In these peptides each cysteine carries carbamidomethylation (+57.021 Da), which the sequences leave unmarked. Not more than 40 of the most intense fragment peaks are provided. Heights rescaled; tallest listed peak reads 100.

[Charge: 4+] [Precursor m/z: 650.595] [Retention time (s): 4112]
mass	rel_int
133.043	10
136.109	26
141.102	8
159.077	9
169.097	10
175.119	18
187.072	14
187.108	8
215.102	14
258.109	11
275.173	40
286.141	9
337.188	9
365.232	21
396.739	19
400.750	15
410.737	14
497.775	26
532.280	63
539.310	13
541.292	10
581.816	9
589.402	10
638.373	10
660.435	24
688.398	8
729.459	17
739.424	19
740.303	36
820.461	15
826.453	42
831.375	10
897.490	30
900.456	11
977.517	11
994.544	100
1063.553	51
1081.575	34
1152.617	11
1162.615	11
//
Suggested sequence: (me2+4)-MK(me2+4)PPAACAGDVVDAASPASTVNHLR
Conf.: high, 90%
Modifications: a deuterated dimethyl label on the N-terminus and a deuterated dimethyl label on K2 | Molecular formula: C110H175[2H]8N33O35S2 | Monoisotopic mass: 2598.3498 Da | Explained intensity: 79% | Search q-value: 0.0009 | Taxon: Mus musculus | Neutral mass: 2598.351 Da | Residues the ladder does not order: M1-A5, A8-D10, V12-A14, N22-L24
Peak assignments: {"175.119": "y1 +R", "539.310": "y4 +NHL", "638.373": "y5 +V", "739.424": "y6 +T", "826.453": "y7 +S", "897.490": "y8 +A", "994.544": "y9 +P", "497.775": "y9 2+", "1081.575": "y10 +S", "541.292": "y10 2+", "1152.617": "y11 +A", "589.402": "b5", "660.435": "b6 +A", "820.461": "b7 +C", "410.737": "b7 2+", "1063.553": "b10 +AGD", "532.280": "b10 2+", "1162.615": "b11 +V", "581.816": "b11 2+", "977.517": "y9-NH3", "136.109": "a1", "141.102": "internal-PA-CO", "159.077": "internal-AS", "169.097": "internal-PA", "187.072": "internal-DA", "187.108": "internal-DV-CO", "215.102": "internal-DV", "258.109": "internal-DAA", "286.141": "internal-VDA", "337.188": "internal-PPAA", "133.043": "Imm-C(cam)"}

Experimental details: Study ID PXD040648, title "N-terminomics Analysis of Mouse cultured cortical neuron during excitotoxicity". The sample was obtained from Mus musculus. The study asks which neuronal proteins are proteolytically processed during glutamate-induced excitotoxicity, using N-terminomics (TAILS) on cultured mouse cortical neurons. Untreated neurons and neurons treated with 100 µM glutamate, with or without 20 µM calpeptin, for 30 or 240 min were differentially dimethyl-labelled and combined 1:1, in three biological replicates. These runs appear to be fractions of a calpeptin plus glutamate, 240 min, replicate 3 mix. Experimental condition: strain: C57BL/6; material: primary cortical neurons (embryonic, 7 days in vitro); medium: neurobasal medium with B27; extract: N-terminal peptide enrichment (TAILS); fraction: fraction 2. The digest was prepared with trypsin. Acquisition details: instrument LTQ Orbitrap, fragmentation HCD.